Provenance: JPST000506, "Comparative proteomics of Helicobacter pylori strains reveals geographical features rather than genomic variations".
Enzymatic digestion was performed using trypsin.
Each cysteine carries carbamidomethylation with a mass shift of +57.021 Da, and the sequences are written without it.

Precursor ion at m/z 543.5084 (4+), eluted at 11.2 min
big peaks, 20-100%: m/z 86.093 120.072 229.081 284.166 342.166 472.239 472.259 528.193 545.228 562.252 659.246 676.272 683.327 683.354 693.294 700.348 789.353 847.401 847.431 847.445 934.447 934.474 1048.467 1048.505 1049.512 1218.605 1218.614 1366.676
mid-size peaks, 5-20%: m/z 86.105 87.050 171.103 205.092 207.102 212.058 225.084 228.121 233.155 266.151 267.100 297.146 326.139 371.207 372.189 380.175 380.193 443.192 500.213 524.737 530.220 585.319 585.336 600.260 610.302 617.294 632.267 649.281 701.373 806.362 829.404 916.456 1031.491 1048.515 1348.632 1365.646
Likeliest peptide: NNLYGMIFGLNSFDITSHK
Match probability: 99%
PTMs: none; Calculated mass: 2170.0517 Da; Error: -21.7 ppm; Matched intensity: 35%; Cleavages seen: 11 of 18
Assignments: 284.166 (y2), 371.207 (y3), 472.259 (y4), 585.336 (y5), 847.431 (y7), 934.474 (y8), 1048.505 (y9), 1218.614 (y11), 683.354 (y12 2+), 562.252 (b5), 693.294 (b6), 683.327 (y6-NH3), 342.166 (y6-NH3 2+), 829.404 (y7-H2O), 916.456 (y8-H2O), 1031.491 (y9-NH3), 1348.632 (y12-NH3), 545.228 (b5-NH3), 676.272 (b6-NH3), 789.353 (b7-NH3), 372.189 (int(GLNS))